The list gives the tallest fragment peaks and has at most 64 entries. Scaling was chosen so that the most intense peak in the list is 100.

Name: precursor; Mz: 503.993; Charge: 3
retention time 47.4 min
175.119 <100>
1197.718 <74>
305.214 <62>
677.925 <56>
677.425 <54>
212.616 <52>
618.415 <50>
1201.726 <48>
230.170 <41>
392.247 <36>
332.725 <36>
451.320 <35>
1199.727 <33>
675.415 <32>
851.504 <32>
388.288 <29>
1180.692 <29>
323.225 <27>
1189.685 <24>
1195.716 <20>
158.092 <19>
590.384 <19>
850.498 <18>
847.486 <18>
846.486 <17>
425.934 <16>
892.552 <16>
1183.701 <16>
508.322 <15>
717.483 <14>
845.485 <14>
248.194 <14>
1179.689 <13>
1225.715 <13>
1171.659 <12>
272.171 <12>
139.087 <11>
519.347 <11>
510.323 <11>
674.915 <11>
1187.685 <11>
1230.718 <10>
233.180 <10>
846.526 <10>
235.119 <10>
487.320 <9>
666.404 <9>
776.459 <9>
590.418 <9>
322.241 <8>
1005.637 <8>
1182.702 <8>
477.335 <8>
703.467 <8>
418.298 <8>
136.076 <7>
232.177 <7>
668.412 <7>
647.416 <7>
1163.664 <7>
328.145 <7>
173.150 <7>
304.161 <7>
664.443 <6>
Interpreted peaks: {"175.119": "y1", "305.214": "whole tag", "618.415": "b3", "392.247": "b1", "332.725": "y3++", "158.092": "y1-NH3", "892.552": "y5", "717.483": "b4", "846.526": "b5", "487.320": "b2-H2O", "776.459": "y4-NH3", "590.418": "a3", "1005.637": "y6", "477.335": "a2", "647.416": "y3-NH3", "664.443": "y3"}
Ranking:
- [+304.2071]-SLIVEGK[+304.2071]R, firm
PTMs: a TMTpro tag on the N-terminus and a TMTpro tag on K7
Elemental formula: C55[13C]14H122N14[15N]4O18
Theoretical neutral mass: 1508.9536 Da
Explained intensity: 29%
Cleavages seen: 6 of 7
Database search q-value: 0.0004
Protein match: Protein DEK (Dek, Q7TNV0)
Residues: 55-62
Neutral mass: 1508.957 Da

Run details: The sample derives from Mus musculus. Conditions of this sample: run type: fraction series; material: leukemia cells from xenograft; health: CRLF2-rearranged Ph-like B-cell acute lymphoblastic leukemia; treatment: ruxolitinib in vivo; extract: TiO2 phosphopeptide enrichment; mixed channels: ruxolitinib 0, 3, 7, 28, 56 days in two xenograft models; fraction: 11. Proteolytic enzyme: trypsin. Note that the data were acquired on Q Exactive HF with HCD fragmentation.